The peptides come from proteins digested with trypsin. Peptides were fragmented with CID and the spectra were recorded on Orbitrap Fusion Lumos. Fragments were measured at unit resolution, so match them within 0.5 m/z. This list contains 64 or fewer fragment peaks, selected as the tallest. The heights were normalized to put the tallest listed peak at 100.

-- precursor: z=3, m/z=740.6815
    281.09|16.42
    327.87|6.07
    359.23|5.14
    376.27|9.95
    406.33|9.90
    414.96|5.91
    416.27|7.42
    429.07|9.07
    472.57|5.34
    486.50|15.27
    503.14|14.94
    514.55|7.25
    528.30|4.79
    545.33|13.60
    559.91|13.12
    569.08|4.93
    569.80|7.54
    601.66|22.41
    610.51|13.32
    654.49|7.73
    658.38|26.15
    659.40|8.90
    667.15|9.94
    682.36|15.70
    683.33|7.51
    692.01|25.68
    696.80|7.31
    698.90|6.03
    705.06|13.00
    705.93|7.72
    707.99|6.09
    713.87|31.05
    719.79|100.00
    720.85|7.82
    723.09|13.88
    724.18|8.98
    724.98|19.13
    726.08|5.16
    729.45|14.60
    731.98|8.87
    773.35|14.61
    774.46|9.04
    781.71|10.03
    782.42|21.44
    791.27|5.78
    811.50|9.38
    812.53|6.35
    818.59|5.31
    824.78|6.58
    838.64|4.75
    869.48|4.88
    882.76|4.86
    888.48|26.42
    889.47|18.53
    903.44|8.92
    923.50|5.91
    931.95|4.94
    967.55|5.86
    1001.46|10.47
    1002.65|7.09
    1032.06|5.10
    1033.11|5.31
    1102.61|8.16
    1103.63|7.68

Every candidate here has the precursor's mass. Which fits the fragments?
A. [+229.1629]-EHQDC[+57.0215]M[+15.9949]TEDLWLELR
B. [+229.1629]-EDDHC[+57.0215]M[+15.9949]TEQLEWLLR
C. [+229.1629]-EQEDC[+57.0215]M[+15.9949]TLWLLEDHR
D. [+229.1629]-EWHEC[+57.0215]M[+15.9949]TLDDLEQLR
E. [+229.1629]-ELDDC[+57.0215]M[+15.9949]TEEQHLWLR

D, peptide [+229.1629]-EWHEC[+57.0215]M[+15.9949]TLDDLEQLR. Matching b and y ions: 3 for A, 4 for B, 2 for C, 19 for D and 3 for E.

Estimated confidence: very strong
Annotation:
- 416.27: y3
- 658.38: y5
- 773.35: y6
- 888.48: y7
- 1001.46: y8
- 1102.61: y9
- 359.23: b1
- 682.36: b3
- 811.50: b4
- 406.33: b4++
- 486.50: b5++
- 559.91: b6++
- 610.51: b7++
- 667.15: b8++
- 781.71: b10++
- 545.33: y4 or b2
- 659.40: y5 iso1
- 683.33: b3 iso1
- 774.46: y6 iso1
- 812.53: b4 iso1
- 889.47: y7 iso1
- 1002.65: y8 iso1